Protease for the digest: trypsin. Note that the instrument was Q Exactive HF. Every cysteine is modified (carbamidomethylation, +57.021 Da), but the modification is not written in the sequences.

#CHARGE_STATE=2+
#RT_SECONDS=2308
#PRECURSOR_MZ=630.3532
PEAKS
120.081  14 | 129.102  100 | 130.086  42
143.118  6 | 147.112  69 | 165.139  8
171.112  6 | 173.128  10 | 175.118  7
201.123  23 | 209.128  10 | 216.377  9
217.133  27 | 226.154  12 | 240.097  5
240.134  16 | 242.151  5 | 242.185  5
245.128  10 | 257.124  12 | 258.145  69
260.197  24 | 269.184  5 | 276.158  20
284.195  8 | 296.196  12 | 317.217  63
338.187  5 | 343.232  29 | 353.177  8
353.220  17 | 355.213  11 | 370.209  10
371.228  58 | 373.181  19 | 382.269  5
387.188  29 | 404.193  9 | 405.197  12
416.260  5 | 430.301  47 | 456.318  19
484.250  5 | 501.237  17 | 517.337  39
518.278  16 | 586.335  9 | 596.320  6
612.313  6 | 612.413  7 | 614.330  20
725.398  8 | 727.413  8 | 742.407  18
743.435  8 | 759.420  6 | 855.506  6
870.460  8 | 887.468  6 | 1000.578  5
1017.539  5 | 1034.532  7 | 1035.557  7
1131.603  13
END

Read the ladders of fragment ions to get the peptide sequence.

Precursor m/z 630.3532, charge 2+, neutral mass 1258.692 Da.

Reading from the C-terminal end, the y series starts at water plus a proton (19.018):
y1 147.112: +128.094 = K
y2 276.158: +129.046 = E
y3 405.197: +129.039 = E
y4 518.278: +113.081 = L/I
y6 759.420: +241.142 = tentatively L/I + Q, order unknown
y7 887.468: +128.048 = Q
y8 1034.532: +147.064 = F
y9 1131.603: +97.071 = P
From the final y ion to the full peptide (MH+): 128.10 = K

b series, reading in from the N-terminus, initial value a proton (1.007):
b2 226.154: +225.147 = tentatively K + P, order unknown
b 855.506: +629.352 = an unresolved gap
Whole peptide (MH+, less water) minus the last b ion: 386.18 = an unresolved gap

These steps get as far as KPFQ(241.142 Da)LEEK, leaving the gaps open. Leu and Ile weigh the same, so both are written L.

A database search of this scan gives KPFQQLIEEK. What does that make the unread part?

241.142 = QL (calculated 241.143)
Its calculated mass is 1258.692 Da, and the precursor gives 1258.692.

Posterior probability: 99%
Interpreted peaks: imm. F at 120.081, y1-18 at 129.102, y1-17 at 130.086, y1 at 147.112, b2-17 at 209.128, b2 at 226.154, y2-18 at 258.145, y2 at 276.158, b3-18 at 355.213, internal-QQL at 370.209, y3-18 at 387.188, internal-FQQ at 404.193, y3 at 405.197, b4-17 at 484.250, y4 at 518.278, b5-17 at 612.313, y5-17 at 614.330, b6-17 at 725.398, internal-PFQQLI at 727.413, y6-17 at 742.407, y6 at 759.420, b7 at 855.506, y7-17 at 870.460, y7 at 887.468, y8 at 1034.532, y9 at 1131.603